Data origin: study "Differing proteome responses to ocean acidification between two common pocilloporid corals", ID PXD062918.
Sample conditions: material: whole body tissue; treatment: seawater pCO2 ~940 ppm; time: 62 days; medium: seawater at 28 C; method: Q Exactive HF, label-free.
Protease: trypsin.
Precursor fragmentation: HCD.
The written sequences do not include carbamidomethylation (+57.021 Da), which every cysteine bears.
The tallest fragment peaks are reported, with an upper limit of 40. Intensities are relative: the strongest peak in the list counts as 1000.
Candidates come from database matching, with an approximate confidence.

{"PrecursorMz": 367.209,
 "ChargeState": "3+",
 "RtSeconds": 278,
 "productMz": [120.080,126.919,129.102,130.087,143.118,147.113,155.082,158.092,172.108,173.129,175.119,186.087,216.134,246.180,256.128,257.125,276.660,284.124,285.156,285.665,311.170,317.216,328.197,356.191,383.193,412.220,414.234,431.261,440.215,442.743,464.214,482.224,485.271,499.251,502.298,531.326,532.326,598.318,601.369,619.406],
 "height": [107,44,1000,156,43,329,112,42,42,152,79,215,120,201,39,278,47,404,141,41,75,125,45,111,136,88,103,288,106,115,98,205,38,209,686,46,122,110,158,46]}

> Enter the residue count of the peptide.
11 residues long.

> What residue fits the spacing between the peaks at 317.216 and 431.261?
A gap of 114.045 fits asparagine (N), residue mass 114.043.

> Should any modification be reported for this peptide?
No reportable modification.

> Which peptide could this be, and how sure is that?
SKPGEVANAVK
Conf.: high
Lower-ranked matches: n/a

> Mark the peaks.
y1-H2O 129.102
y5 502.298
internal PGE 284.124
y1 147.113
y4 431.261
internal ANA 257.125
internal AN 186.087
b5 499.251
b5-NH3 482.224
y2 246.180
y6 601.369
y1-NH3 130.087
internal VAN 285.156
internal PGEV 383.193
y3 317.216
b2 216.134
y9(2+) 442.743
internal PG 155.082
internal VANA 356.191
b6 598.318
y4-NH3 414.234
internal KPGE 412.220
internal AN-CO 158.092
y5-NH3 485.271